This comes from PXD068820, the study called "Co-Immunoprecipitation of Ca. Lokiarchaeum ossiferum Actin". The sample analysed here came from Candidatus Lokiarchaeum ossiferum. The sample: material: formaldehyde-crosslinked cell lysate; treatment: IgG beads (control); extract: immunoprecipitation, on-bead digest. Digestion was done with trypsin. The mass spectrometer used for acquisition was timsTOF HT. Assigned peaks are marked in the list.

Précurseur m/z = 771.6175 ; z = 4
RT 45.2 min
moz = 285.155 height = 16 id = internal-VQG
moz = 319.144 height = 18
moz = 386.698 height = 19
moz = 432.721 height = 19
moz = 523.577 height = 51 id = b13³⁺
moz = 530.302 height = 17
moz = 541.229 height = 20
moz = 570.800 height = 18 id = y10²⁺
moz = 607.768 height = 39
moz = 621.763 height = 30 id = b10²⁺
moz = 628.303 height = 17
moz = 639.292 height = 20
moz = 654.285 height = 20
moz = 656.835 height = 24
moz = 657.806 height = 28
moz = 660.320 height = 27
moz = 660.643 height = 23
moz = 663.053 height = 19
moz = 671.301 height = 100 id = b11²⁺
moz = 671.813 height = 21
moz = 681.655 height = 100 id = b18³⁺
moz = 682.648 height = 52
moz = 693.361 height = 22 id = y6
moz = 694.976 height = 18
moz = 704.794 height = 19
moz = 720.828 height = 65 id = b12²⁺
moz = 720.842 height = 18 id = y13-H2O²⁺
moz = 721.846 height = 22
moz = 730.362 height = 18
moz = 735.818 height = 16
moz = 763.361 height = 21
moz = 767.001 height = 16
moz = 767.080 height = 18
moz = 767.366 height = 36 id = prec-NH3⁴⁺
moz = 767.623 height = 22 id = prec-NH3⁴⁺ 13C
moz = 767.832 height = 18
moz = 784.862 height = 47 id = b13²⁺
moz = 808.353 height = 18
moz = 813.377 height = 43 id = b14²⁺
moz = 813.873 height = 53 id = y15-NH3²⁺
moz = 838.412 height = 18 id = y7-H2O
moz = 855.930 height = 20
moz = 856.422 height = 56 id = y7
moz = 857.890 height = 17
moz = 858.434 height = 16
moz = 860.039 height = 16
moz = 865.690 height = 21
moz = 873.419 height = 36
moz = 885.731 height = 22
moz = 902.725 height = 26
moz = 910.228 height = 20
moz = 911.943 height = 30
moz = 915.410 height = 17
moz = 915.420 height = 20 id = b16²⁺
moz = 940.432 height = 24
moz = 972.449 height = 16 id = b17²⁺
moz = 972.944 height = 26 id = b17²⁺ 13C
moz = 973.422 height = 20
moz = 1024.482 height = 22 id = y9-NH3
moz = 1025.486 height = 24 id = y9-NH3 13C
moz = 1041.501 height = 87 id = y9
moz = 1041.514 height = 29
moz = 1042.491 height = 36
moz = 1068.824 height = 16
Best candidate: HNM[+15.9949]KPEEC[+57.0215]TVVVQGFGNVGQYTC[+57.0215]LTAK
Chance of being right: 0.90
Precursor mass error: +3.2 ppm
Intensity explained: 49%
Bonds covered: 10 of 26
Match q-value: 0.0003
Taxon: Candidatus Lokiarchaeum
Precursor neutral mass: 3082.441 Da
Order not fixed by the main ion series: H1-V10, F15-G16, G19-Q20, T22-K27